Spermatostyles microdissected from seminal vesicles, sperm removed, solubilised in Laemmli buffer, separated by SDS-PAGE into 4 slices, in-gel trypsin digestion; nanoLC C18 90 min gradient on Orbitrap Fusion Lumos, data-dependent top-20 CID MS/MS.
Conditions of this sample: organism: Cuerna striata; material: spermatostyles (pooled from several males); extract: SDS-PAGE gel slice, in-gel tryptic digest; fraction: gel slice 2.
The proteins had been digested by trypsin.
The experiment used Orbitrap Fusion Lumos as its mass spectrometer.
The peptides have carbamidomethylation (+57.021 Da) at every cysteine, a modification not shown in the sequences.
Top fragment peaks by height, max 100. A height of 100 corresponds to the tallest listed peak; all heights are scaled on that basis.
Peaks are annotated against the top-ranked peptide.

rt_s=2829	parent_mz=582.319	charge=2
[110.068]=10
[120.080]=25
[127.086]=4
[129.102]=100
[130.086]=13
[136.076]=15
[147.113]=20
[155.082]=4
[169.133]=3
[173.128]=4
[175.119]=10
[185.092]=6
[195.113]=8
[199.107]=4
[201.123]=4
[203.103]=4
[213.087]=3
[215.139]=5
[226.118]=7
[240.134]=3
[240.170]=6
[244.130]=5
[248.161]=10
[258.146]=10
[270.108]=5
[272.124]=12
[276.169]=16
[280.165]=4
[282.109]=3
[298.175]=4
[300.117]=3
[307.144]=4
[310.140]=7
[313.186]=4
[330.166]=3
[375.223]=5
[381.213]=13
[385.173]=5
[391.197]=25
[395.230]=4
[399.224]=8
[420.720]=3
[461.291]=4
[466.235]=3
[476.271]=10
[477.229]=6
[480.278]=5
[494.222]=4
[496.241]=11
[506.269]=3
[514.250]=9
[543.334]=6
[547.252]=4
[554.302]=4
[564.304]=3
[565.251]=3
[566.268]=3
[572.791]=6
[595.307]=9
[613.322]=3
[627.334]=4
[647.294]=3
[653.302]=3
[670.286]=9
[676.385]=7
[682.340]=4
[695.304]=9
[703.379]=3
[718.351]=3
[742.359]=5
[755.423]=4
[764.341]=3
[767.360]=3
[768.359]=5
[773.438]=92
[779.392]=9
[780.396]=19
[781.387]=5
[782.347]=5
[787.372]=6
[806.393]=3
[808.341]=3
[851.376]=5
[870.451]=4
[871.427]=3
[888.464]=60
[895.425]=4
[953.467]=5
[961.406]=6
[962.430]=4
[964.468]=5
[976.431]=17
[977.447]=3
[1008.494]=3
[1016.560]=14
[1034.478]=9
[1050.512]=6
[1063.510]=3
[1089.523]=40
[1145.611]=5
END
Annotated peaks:
129.102 → y1-18
773.438 → y7
888.464 → y8
391.197 → b3
120.080 → imm(F)
147.113 → y1
276.169 → b2
1016.560 → y9
130.086 → y1-17
476.271 → y4
258.146 → y2-18
399.224 → internal-PSLT
676.385 → y6
375.223 → y3
870.451 → y8-18
755.423 → y7-18
627.334 → internal-PSLTVE
298.175 → internal-PSL
280.165 → internal-PSL-18
282.109 → internal-DPS-18
300.117 → internal-DPS
330.166 → internal-TVE
Leading candidate: FKDPSLTVEK [high]
Modifications: none | Calculated mass: 1162.6234 Da | Protein match: carbonyl reductase (NADPH) (g.25382, A0A1B6EX40) | Measured neutral mass: 1162.623 Da